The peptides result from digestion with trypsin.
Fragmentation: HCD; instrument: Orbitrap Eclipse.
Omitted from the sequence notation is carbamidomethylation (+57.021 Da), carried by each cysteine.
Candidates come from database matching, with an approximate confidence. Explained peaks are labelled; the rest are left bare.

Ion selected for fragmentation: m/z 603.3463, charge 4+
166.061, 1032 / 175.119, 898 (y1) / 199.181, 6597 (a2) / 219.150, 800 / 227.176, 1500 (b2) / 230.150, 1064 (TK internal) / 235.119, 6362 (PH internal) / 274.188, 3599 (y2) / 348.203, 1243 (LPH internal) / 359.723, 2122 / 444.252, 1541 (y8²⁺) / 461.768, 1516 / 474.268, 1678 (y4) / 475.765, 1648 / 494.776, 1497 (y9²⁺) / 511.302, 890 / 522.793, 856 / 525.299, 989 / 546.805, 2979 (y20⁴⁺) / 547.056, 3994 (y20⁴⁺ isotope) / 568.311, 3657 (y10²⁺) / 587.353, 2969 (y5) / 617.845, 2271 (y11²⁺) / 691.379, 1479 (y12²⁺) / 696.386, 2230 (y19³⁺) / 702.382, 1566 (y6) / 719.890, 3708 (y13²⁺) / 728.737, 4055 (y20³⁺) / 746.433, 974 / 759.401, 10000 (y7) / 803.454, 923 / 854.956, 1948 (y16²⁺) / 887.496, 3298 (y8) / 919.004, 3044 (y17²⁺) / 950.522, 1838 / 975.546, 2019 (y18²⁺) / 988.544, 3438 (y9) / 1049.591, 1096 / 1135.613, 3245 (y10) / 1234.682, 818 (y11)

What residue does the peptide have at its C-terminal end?
Arginine, written R.

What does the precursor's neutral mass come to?
2409.356 Da, found by subtracting 1.00728 from the m/z and multiplying the difference by 4.

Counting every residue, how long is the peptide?
22 residues.

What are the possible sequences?
LLPHIKGNVGFVFTKGDLAEVR
Estimated confidence: almost certain, 99%